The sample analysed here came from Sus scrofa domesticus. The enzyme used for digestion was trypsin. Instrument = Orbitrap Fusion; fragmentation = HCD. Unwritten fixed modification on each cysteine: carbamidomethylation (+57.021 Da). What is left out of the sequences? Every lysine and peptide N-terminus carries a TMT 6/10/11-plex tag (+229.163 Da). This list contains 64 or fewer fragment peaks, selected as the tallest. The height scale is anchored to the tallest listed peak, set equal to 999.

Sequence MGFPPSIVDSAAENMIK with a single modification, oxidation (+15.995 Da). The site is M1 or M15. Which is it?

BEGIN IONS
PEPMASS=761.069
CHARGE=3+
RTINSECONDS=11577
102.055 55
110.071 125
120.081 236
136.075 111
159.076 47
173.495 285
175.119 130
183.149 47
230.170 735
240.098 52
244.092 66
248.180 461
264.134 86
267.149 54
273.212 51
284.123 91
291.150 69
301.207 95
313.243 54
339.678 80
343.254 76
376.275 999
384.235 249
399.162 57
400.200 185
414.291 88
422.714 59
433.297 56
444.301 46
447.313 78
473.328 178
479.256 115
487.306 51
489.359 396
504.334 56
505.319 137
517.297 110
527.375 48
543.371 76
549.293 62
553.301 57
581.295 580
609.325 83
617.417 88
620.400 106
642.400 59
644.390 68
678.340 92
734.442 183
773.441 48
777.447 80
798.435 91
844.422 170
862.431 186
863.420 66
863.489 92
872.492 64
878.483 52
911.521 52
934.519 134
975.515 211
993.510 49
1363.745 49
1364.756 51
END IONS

The modification is on M1: M(ox)GFPPSIVDSAAENMIK. Judged by b3+ at 581.295, b6+ at 862.431 and b7+ at 975.515, the fit is to M1 and not to M15.

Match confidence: 99%
Peak assignments: 102.055 -> E immonium | 120.081 -> F immonium | 230.170 -> tag ion | 376.275 -> y1+ | 489.359 -> y2+ | 517.297 -> b3-CH4SO+ | 553.301 -> a3+ | 581.295 -> b3+ | 609.325 -> int(PPSIVD) | 620.400 -> y3+ | 734.442 -> y4+ | 798.435 -> b6-CH4SO+ | 844.422 -> b6-H2O+ | 862.431 -> b6+ | 863.489 -> y5+ | 911.521 -> b7-CH4SO+ | 934.519 -> y6+ | 975.515 -> b7+